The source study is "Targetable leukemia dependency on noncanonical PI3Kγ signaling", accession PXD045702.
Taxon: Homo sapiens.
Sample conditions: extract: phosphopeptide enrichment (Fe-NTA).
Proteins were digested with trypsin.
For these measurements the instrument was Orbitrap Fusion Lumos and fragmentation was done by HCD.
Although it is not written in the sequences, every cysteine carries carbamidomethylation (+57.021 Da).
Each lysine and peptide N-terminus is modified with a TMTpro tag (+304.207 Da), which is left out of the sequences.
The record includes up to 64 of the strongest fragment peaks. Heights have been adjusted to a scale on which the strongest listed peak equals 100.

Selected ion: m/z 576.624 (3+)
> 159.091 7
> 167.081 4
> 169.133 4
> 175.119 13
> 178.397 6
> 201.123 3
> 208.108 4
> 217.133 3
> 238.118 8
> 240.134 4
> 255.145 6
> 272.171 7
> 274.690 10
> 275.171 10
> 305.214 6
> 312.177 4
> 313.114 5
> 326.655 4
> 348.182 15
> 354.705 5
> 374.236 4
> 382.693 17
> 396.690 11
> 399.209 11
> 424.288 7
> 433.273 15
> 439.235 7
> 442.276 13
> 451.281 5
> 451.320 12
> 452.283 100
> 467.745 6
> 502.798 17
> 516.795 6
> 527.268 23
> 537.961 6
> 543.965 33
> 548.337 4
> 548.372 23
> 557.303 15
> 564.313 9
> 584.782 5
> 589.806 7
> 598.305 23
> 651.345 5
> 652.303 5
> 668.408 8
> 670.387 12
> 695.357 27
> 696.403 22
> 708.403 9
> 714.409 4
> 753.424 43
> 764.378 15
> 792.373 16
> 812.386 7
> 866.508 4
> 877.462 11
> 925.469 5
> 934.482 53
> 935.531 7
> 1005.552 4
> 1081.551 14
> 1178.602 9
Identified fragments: 452.283 (b1) | 934.482 (y9-H3PO4) | 753.424 (b4) | 543.965 (p-H3PO4³⁺) | 695.357 (y6) | 598.305 (y5) | 527.268 (y4) | 696.403 (b3) | 382.693 (y7-H3PO4²⁺) | 764.378 (y7-H3PO4) | 348.182 (y6²⁺) | 1081.551 (y10-H3PO4) | 175.119 (y1) | 399.209 (y3) | 877.462 (y8-H3PO4) | 1178.602 (y11-H3PO4) | 668.408 (a3) | 589.806 (y11-H3PO4²⁺) | 424.288 (a1) | 935.531 (b6-H3PO4) | 439.235 (y8-H3PO4²⁺) | 467.745 (y9-H3PO4²⁺) | 305.214 (cleaved tag) | 312.177 (y2) | 866.508 (b5)
Putative IDs:
1. FPFGIS(+79.97)PAQSHR, 0.99
Mods: phosphorylation on S6; Molecular formula: C70[13C]7H116N19[15N]2O22P; Calculated mass: 1726.8517 Da; Intensity explained: 62%; Bonds covered: 10 of 11; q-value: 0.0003; Source protein: AT-rich interactive domain-containing protein 1A (ARID1A, O14497); Location: 1939-1950